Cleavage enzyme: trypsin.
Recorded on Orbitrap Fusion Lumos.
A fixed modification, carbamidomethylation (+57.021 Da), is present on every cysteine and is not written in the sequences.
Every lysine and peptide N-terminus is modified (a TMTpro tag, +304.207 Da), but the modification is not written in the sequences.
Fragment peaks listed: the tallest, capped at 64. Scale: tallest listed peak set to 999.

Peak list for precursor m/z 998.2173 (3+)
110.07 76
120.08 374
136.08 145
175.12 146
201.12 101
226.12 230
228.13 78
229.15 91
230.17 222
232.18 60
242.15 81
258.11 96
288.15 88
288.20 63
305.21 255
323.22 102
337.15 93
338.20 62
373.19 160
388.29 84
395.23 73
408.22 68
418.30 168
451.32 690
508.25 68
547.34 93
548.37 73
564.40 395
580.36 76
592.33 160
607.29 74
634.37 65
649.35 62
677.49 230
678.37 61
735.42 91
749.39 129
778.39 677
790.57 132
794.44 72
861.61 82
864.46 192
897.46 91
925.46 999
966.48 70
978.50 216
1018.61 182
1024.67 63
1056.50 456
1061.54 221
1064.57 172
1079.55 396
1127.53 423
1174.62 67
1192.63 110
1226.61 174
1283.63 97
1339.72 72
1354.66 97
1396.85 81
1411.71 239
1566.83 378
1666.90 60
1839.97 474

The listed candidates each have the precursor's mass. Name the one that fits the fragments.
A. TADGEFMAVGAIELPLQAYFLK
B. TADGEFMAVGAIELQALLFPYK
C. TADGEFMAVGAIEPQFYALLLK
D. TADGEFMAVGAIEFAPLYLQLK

C, namely TADGEFMAVGAIEPQFYALLLK.

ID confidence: firm, 99%
Marked peaks: b6 (925.46); y1 (451.32); b5 (778.39); b7 (1056.50); b8 (1127.53); y2 (564.40); immonium F (120.08); whole tag (305.21); internal PQ (226.12); y3 (677.49); b9 (1226.61); internal PQF (373.19); b3 (592.33); immonium Y (136.08); y4 (790.57); b11 (1354.66); b10 (1283.63); a6 (897.46); y5 (861.61); y9 (1396.85); internal GAI (242.15); internal AVG (228.13); internal PQFYA (607.29); y6 (1024.67); b4 (649.35)